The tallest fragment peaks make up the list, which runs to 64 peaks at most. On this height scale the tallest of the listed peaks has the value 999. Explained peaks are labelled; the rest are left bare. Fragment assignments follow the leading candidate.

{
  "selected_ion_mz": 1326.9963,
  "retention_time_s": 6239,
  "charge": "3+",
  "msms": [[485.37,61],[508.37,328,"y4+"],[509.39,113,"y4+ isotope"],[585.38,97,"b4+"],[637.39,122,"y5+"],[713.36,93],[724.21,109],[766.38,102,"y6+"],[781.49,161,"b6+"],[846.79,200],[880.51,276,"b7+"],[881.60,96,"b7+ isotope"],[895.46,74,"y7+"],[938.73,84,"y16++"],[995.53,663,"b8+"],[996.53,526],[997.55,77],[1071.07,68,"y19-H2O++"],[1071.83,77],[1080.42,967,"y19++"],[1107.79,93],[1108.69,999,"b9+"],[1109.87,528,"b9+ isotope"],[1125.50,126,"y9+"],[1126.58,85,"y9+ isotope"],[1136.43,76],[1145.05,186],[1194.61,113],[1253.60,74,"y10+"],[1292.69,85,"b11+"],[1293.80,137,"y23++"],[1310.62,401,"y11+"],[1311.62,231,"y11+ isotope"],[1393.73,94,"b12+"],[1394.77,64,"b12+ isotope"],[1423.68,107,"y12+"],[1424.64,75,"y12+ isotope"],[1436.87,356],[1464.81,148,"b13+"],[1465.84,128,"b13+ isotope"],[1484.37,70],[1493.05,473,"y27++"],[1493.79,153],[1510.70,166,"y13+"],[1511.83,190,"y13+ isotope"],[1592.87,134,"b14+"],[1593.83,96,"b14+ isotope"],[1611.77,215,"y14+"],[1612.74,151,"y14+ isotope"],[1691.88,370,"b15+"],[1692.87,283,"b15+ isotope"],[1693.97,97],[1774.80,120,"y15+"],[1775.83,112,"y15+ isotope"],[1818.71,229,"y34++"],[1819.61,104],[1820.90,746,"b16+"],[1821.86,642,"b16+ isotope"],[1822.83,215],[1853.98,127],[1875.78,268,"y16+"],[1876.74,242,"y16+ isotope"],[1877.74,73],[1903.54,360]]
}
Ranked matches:
* (tmt)-NPSGPVVDLPSTAQVEPSVTYTSLGQETEEEPHVR (confidence 99%)
Mods: a TMT 6/10/11-plex tag on the N-terminus | Elemental formula: C169[13C]4H273N44[15N]O62 | Calculated mass: 3977.9697 Da | Error: -0.7 ppm | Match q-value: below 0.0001 | From protein: Solute carrier family 35 member F1 (Slc35f1, Q8BGK5) | Species: Mus musculus

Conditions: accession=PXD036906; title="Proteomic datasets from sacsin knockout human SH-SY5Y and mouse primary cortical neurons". The biological source of the sample is Mus musculus. enzyme=trypsin. These are CID spectra. Fragment masses are of low resolution, good to about 0.5 m/z.